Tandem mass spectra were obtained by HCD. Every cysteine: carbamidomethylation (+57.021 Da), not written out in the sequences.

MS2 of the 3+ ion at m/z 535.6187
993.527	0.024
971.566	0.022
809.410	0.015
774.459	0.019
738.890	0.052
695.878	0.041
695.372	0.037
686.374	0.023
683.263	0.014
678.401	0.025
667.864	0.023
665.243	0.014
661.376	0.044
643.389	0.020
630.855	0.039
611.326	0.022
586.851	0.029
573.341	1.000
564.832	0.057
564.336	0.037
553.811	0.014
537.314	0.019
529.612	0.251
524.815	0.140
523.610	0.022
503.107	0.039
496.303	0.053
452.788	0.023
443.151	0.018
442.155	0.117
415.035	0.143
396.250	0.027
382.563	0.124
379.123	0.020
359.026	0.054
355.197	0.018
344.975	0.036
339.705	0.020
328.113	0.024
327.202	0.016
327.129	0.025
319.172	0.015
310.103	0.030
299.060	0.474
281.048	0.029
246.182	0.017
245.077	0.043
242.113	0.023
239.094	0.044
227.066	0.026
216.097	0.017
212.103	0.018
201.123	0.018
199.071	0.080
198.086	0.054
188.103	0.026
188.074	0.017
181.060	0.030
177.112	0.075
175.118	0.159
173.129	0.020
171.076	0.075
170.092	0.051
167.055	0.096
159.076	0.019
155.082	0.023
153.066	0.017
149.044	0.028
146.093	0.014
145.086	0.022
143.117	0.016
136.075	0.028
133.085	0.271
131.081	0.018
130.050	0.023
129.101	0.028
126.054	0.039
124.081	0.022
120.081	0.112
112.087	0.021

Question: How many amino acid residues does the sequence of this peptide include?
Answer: Peptide length = 14 residues.

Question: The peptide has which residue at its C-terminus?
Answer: Arginine (R)

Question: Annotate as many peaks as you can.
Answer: 573.34 [y10^2]; 529.61 [precursor-H2O^3]; 175.12 [y1]; 524.82 [y9^2]; 442.16 [b4-H2O]; 120.08 [imm(F)]; 199.07 [b2-NH3]; 564.83 [y10-NH3^2]; 198.09 [b2-H2O]; 496.30 [y8^2]; 738.89 [y13^2]; 661.38 [y5-NH3]; 245.08 [internal ED]; 695.88 [y12^2 13C]; 630.86 [y11^2]; 695.37 [y12^2]; 564.34 [y10-H2O^2]; 396.25 [y6^2]; 227.07 [internal ED-H2O]; 188.10 [a2]; 678.40 [y5]; 327.13 [b3-H2O]; 328.11 [b3-NH3]; 242.11 [internal PGS]; 452.79 [y7^2]; 686.37 [y12-H2O^2]; 155.08 [internal PG]; 112.09 [imm(R-NH3)]; 339.71 [y5^2]; 173.13 [internal SL-CO]; 774.46 [y6-NH3]; 201.12 [internal SL]; 355.20 [internal PGSL]; 216.10 [b2]; 683.26 [b7-H2O]

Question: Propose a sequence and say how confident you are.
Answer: QSEDPGSLLSLFRR (very strong)